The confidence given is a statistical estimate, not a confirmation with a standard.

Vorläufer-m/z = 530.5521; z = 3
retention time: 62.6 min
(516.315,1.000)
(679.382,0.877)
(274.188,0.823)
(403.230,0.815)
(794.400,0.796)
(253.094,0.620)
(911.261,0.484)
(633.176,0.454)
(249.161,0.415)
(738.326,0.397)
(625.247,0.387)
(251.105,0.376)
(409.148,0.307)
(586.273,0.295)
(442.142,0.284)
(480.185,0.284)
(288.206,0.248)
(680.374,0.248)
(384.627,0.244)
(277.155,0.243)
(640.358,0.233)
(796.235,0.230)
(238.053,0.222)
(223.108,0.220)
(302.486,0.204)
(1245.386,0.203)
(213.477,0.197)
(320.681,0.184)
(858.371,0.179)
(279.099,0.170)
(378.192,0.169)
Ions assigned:
int. YL-CO: 249.161
int. YD-CO: 251.105
b(2)+: 253.094
y(2)+: 274.188
int. YL: 277.155
int. YD: 279.099
y(3)+: 403.230
y(4)+: 516.315
b(5)+: 633.176
y(5)+: 679.382
y(6)+: 794.400
b(6)+: 796.235
b(7)+: 911.261
Putative peptide: HDSC(cys)AYDYLEVR (prob. 0.85)
PTMs: cysteinylation on C4; Chemical formula: C66H96N18O24S2; Explained intensity: 62%; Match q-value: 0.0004; Order taken from the database: H1-D2, S3-A5, V11-R12

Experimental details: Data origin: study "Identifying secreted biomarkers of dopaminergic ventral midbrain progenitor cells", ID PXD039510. Taxonomy: Homo sapiens. The sample: method: label-free LC-MS/MS, Q Exactive HF-X. The peptides come from proteins digested with trypsin. Fragmentation mode: HCD.